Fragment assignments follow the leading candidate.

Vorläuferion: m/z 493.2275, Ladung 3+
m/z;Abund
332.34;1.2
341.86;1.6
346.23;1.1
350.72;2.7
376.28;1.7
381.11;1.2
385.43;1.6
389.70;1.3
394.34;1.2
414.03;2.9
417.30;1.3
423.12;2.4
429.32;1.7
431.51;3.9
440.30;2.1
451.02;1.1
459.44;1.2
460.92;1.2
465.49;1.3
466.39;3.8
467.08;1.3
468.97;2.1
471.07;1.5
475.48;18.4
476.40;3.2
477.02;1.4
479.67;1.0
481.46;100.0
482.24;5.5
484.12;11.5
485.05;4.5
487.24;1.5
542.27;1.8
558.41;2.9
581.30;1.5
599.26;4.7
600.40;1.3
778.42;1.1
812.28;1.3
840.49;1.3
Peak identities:
y5 599.26
y6++ +T 350.72
b8++ 440.30
b9++ +G 468.97
y5 13C 600.40
Possible identities:
  YKDNLGSTGTM[Oxidation]M[Oxidation]K (high)
Mods: oxidation on M11 and oxidation on M12
Formula: C60H100N16O23S2
Calculated mass: 1476.6589 Da
Explained intensity: 6%
Observed mass: 1476.661 Da

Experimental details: The study covers Bathymodiolus thermophilus and Bathymodiolus azoricus. Sample conditions: material: gill tissue. Digested with trypsin. The fragment scans are low resolution (about ±0.5 m/z).